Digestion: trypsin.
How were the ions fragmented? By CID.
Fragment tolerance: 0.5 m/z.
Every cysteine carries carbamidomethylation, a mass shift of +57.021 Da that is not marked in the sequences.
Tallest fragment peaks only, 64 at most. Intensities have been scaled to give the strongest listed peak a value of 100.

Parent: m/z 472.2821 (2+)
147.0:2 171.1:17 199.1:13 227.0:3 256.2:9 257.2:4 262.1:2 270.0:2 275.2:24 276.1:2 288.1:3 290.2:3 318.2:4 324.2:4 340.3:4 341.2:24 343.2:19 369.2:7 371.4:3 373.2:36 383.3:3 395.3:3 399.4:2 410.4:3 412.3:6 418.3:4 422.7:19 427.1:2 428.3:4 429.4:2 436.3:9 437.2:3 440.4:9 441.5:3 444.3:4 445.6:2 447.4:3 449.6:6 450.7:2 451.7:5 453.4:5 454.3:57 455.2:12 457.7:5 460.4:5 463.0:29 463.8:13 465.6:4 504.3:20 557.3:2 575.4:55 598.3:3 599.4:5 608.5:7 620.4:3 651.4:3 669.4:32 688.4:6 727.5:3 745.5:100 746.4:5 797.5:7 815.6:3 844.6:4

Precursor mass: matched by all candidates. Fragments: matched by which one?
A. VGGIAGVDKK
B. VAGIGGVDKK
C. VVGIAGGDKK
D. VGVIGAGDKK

Candidate C. Matched fragment ions of the b and y series: 8 for A, 10 for B, 18 for C and 13 for D.

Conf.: confident, 99%
Peak annotations: 147.0 [y1] | 275.2 [y2] | 504.3 [y5] | 575.4 [y6] | 688.4 [y7] | 745.5 [y8] | 422.7 [y9++] | 199.1 [b2] | 256.2 [b3] | 369.2 [b4] | 440.4 [b5] | 669.4 [b8] | 797.5 [b9] | 557.3 [y6-H2O] | 727.5 [y8-H2O] | 651.4 [b8-H2O] | 171.1 [a2] | 341.2 [a4] | 412.3 [a5] | 373.2 [y8++ or y3-NH3] | 441.5 [b5 isotope] | 746.4 [y8 isotope]